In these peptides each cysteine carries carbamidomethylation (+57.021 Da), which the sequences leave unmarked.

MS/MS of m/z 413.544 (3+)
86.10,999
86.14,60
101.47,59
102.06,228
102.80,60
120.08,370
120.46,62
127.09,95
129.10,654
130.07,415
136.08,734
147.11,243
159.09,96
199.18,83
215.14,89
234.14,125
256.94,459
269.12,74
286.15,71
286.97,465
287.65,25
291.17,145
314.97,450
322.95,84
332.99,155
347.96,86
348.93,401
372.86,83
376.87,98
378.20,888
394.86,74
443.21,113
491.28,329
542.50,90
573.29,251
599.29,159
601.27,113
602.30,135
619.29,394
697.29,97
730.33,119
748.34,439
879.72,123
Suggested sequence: ERFWELSGSK
Confidence in the match: 99%
Modified residues: none
Explained intensity: 46%
Bonds covered: 6 of 9
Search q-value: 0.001
Precursor neutral mass: 1237.610 Da
Peaks accounted for: y1 (147.11), y2 (234.14), y3 (291.17), y4 (378.20), y5 (491.28), b2 (286.15), b5 (748.34), y1-18 (129.10), b2-17 (269.12), b5-18 (730.33), a1 (102.06), immonium L/I (86.10), immonium F (120.08), immonium W (159.09)

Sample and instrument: The sample comes from Paramecium tetraurelia. Digestion: trypsin. The data come from timsTOF Pro 2.